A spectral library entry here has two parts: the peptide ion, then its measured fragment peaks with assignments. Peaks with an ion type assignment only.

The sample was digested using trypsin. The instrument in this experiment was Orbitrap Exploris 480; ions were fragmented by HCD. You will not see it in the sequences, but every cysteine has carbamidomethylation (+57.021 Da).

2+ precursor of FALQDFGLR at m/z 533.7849
120.081 [1000](immonium F) 735.377 [489](y6) 848.461 [450](y7) 219.112 [417](b2)
607.319 [373](y5) 191.117 [357](a2) 492.292 [207](y4) 919.498 [202](y8)
175.119 [135](y1) 718.350 [123](y6-NH3) 242.150 [89](int LQ) 157.133 [77](int AL-CO)
101.071 [75](immonium Q) 143.118 [71](int GL-CO) 345.225 [59](y3) 424.735 [53](y7++)
185.129 [45](int AL) 359.185 [36](y6-H2O++) 332.199 [32](b3) 368.193 [26](y6++)
171.112 [23](int GL) 244.091 [21](int QD) 902.467 [20](y8-NH3) 158.093 [18](y1-NH3)
830.443 [17](y7-H2O)
P(correct): 99%